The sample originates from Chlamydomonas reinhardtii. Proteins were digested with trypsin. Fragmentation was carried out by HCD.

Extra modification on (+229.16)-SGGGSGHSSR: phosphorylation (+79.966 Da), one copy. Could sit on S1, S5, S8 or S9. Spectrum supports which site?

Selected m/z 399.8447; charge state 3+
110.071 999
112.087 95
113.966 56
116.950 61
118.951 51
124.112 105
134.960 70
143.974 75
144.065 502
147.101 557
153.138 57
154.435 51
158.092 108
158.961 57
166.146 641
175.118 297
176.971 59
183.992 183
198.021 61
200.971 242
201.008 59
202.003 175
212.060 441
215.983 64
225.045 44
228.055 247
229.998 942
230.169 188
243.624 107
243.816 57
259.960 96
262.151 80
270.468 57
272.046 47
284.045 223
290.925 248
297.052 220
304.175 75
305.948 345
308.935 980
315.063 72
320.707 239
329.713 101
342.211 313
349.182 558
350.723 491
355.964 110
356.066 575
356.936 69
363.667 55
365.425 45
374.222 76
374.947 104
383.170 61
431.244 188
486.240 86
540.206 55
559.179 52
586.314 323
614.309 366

site: S5 | peptide: (+229.16)-SGGGS(+79.97)GHSSR. Take y4++ at 243.624, y3+ at 349.182 and y4+ at 486.240: this evidence fits S5 and not S8. S5 accounts for b2+ at 374.222 and b3+ at 431.244, which S1 cannot do. S5 fits y4++ at 243.624, y3+ at 349.182 and y4+ at 486.240; the alternative, S9, fails to.

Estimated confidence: 0.99
Assignments:
110.071,imm H
112.087,imm R-NH3
158.092,y1-NH3+
175.118,y1+
230.169,intact tag
243.624,y4++
262.151,y2+
349.182,y3+
363.667,y8-H3PO4++
374.222,b2+
431.244,b3+
486.240,y4+
614.309,b6-H3PO4+